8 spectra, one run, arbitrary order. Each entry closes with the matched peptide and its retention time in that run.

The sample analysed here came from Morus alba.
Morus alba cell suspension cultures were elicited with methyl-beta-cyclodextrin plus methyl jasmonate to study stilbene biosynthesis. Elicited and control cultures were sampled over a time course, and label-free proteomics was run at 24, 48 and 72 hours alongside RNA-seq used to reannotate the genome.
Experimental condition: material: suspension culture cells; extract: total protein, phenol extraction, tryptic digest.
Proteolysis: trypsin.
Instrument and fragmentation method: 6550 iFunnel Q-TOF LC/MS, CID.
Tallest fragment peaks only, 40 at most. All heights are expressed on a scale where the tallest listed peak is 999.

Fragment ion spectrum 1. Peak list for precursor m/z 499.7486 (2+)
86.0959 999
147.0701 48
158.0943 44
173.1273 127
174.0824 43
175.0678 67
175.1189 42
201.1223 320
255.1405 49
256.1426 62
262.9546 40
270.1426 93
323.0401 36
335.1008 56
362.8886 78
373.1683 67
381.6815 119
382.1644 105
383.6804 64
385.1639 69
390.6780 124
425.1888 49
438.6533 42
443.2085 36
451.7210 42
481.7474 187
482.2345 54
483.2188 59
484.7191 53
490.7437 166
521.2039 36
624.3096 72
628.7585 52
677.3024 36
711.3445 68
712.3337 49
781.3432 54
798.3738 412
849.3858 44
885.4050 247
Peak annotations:
- 175.1189: y1 +R
- 624.3096: y5
- 711.3445: y6 +S
- 798.3738: y7 +S
- 885.4050: y8 +S
- 443.2085: y8++
- 201.1223: b2 +IS
- 677.3024: b7
- 158.0943: y1-NH3
- 781.3432: y7-NH3
- 270.1426: b3-H2O
- 173.1273: a2
- 490.7437: precursor-H2O++
- 86.0959: Imm-L/I
Call: ISSSSNTFR, probability 99%
tR = 15.0 min

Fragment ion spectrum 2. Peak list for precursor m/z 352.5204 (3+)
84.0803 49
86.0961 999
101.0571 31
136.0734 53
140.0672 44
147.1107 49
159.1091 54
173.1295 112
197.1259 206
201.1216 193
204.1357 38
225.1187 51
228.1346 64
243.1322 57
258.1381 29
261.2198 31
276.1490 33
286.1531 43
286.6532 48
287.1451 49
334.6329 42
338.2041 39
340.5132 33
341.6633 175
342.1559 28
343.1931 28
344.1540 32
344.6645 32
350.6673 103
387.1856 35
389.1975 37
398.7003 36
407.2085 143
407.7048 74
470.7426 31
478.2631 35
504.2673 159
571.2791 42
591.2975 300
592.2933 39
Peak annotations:
- 147.1107: y1 +K
- 204.1357: y2 +G
- 571.2791: y5 +TEH
- 350.6673: y6++ +E
- 407.2085: y7++ +I
- 243.1322: b2 +EI
- 341.6633: y6-H2O++
- 342.1559: y6-NH3++
- 398.7003: y7-NH3++
- 338.2041: b3-H2O
- 84.0803: Imm-K-NH3
- 86.0961: Imm-L/I
Call: EIIETEHGK, probability 90%
tR = 11.8 min

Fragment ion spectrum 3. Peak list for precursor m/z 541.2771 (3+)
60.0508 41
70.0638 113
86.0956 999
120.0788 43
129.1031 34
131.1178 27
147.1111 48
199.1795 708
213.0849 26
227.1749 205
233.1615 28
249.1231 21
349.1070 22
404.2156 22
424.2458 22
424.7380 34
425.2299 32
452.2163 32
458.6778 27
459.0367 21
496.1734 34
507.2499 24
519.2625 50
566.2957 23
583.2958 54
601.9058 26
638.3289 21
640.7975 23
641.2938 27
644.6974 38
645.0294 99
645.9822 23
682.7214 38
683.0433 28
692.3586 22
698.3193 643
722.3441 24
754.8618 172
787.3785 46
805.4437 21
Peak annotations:
- 147.1111: y1 +K
- 787.3785: y6
- 519.2625: y8++ +HI
- 583.2958: y10++ +GA
- 698.3193: y12++ +DD
- 754.8618: y13++ +L
- 227.1749: b2 +LL
- 722.3441: b7
- 129.1031: y1-H2O
- 199.1795: a2
- 86.0956: Imm-L/I
- 120.0788: Imm-F
Call: LLDDGAHIYFC(cam)GLK, probability 90%
tR = 64.0 min

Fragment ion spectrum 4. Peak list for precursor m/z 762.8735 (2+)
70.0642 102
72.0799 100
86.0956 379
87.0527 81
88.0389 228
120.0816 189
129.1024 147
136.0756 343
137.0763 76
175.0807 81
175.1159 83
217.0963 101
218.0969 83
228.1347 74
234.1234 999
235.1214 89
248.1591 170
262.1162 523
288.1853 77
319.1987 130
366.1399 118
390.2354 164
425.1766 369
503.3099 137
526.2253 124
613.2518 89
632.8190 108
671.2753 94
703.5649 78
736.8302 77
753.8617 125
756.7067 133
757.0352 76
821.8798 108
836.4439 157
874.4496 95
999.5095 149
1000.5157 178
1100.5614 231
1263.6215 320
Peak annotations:
- 248.1591: y2 +TK
- 319.1987: y3 +A
- 390.2354: y4 +A
- 503.3099: y5 +I
- 836.4439: y8 +DAF
- 999.5095: y9 +Y
- 1100.5614: y10 +T
- 1263.6215: y11 +Y
- 262.1162: b2 +NF
- 425.1766: b3 +Y
- 526.2253: b4 +T
- 129.1024: y1-H2O
- 671.2753: b5-H2O
- 234.1234: a2
- 753.8617: precursor-H2O++
- 86.0956: Imm-L/I
- 88.0389: Imm-D
- 120.0816: Imm-F
- 136.0756: Imm-Y
- 1000.5157: y9 iso1
Call: NFYTYDAFIAATK, probability 99%
tR = 69.4 min

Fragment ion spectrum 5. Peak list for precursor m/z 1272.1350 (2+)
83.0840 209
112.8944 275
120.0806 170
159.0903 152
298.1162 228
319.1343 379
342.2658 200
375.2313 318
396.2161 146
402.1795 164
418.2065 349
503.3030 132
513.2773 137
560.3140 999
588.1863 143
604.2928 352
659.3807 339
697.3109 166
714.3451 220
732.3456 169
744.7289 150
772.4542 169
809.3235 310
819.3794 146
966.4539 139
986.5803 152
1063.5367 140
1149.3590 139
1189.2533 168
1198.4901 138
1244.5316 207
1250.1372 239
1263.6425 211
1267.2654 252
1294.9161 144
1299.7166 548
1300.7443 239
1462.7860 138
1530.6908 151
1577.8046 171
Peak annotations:
- 375.2313: y3 +SLR
- 503.3030: y4 +Q
- 560.3140: y5 +G
- 659.3807: y6 +V
- 772.4542: y7 +L
- 986.5803: y9 +TI
- 1299.7166: y12 +PTD
- 1462.7860: y13 +Y
- 1577.8046: y14 +D
- 1063.5367: y18++
- 319.1343: b3 +GNF
- 418.2065: b4 +V
- 604.2928: b5 +W
- 732.3456: b6 +Q
- 819.3794: b7 +S
- 966.4539: b8 +F
- 1244.5316: b10 +DY
- 714.3451: b6-H2O
- 1263.6425: precursor-NH3++
- 120.0806: Imm-F
- 159.0903: Imm-W
Call: GNFVWQSFDYPTDTILVGQSLR, probability 99%
tR = 94.7 min

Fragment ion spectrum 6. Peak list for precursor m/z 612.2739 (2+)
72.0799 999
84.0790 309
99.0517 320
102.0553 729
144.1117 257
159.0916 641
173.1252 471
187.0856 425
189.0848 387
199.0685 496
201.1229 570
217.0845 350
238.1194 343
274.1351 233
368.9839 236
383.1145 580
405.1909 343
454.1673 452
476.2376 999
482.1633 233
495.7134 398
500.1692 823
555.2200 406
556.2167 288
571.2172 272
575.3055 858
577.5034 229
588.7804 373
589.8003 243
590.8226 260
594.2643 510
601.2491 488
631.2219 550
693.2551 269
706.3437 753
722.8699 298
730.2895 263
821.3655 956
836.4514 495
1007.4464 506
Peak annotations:
- 405.1909: y3 +EEK
- 476.2376: y4 +A
- 575.3055: y5 +V
- 706.3437: y6 +M
- 821.3655: y7 +D
- 1007.4464: y8 +W
- 217.0845: b2 +ES
- 495.7134: y8-NH3++
- 199.0685: b2-H2O
- 500.1692: b4-H2O
- 631.2219: b5-H2O
- 730.2895: b6-H2O
- 102.0553: a1
- 189.0848: a2
- 72.0799: Imm-V
- 159.0916: Imm-W
Call: ESWDMVAEEK, probability 90%
tR = 41.5 min

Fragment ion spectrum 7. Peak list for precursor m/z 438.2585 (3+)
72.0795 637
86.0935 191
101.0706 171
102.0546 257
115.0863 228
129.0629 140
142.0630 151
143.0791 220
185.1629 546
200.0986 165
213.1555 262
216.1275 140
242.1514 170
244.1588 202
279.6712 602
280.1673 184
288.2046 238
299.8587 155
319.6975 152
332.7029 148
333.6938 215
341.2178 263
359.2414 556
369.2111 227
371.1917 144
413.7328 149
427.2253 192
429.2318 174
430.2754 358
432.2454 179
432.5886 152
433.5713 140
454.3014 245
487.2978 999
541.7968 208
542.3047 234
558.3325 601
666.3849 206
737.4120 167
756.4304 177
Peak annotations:
- 288.2046: y2 +IR
- 359.2414: y3 +A
- 430.2754: y4 +A
- 487.2978: y5 +G
- 558.3325: y6 +A
- 279.6712: y6++
- 213.1555: b2 +VL
- 341.2178: b3 +Q
- 454.3014: b4 +L
- 541.7968: y11-H2O++
- 666.3849: b6-H2O
- 737.4120: b7-H2O
- 185.1629: a2
- 432.5886: precursor-NH3+++
- 242.1514: int(LQ)
- 371.1917: int(QLE)
- 72.0795: Imm-V
- 86.0935: Imm-L/I
- 101.0706: Imm-Q
- 102.0546: Imm-E
Call: VLQLETAAGAAIR, probability 99%
tR = 54.1 min

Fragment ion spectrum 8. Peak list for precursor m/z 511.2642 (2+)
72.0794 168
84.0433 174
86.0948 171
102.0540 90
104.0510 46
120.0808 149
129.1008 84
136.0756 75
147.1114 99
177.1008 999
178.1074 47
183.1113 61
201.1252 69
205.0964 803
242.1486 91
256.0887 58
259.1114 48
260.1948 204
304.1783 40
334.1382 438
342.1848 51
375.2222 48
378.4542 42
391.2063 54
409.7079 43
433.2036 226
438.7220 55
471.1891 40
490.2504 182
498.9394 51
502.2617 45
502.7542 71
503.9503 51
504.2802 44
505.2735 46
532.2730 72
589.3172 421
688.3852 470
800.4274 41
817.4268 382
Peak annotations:
- 147.1114: y1 +K
- 260.1948: y2 +I
- 375.2222: y3 +D
- 490.2504: y4 +D
- 589.3172: y5 +V
- 688.3852: y6 +V
- 817.4268: y7 +E
- 205.0964: b2 +GF
- 334.1382: b3 +E
- 433.2036: b4 +V
- 532.2730: b5 +V
- 129.1008: y1-H2O
- 177.1008: a2
- 504.2802: a5
- 72.0794: Imm-V
- 84.0433: Imm-E-H2O
- 86.0948: Imm-L/I
- 102.0540: Imm-E
- 120.0808: Imm-F
Call: GFEVVDDIK, probability 99%
tR = 49.3 min